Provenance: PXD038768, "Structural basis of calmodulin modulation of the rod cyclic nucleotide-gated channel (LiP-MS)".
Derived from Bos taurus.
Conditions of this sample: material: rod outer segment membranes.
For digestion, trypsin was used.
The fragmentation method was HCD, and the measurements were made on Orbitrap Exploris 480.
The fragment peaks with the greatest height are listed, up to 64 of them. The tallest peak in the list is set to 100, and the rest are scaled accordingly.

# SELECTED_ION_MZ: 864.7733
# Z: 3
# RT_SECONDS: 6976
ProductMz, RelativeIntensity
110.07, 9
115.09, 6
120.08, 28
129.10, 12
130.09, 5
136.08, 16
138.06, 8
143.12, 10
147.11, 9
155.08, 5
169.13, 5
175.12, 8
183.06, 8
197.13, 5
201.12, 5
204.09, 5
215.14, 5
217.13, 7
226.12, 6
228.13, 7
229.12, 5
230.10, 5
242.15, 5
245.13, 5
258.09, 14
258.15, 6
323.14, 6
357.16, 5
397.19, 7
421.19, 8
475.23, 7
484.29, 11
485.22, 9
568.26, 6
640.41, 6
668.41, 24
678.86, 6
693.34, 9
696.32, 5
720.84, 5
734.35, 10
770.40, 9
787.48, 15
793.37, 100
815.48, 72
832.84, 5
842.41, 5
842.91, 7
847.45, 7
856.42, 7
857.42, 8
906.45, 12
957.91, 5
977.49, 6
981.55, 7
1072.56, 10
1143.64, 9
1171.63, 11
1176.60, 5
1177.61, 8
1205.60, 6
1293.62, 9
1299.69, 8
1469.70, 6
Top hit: RVLDALFPC(+57.02)VQGGTTAIPGAFGC(+57.02)GK (very high)
PTMs: carbamidomethylation on C9 and carbamidomethylation on C23; Intensity explained: 68%; Residues whose order the peaks leave open: R1-D4, A5-L6, P8-C9, G13-T15, G19-A20, G22-G24
Ion assignments:
147.11  y1 +K
421.19  y4 +GC(+57.02)G
568.26  y5 +F
696.32  y7 +GA
793.37  y8 +P
397.19  y8(2+)
906.45  y9 +I
977.49  y10 +A
1293.62  y14
484.29  b4
668.41  b6 +AL
815.48  b7 +F
1072.56  b9 +PC(+57.02)
1171.63  b10 +V
1299.69  b11 +Q
678.86  b12(2+) +G
129.10  y1-H2O
130.09  y1-NH3
120.08  b2-NH3(2+)
640.41  a6
787.48  a7
1143.64  a10
155.08  int(PG)
201.12  int(LD-CO)
217.13  int(FP-CO)
226.12  int(PGA)
228.13  int(VQ)
229.12  int(LD)
230.10  int(PC(+57.02)-CO)
245.13  int(FP)
258.09  int(PC(+57.02))
357.16  int(PC(+57.02)V)
485.22  int(PC(+57.02)VQ)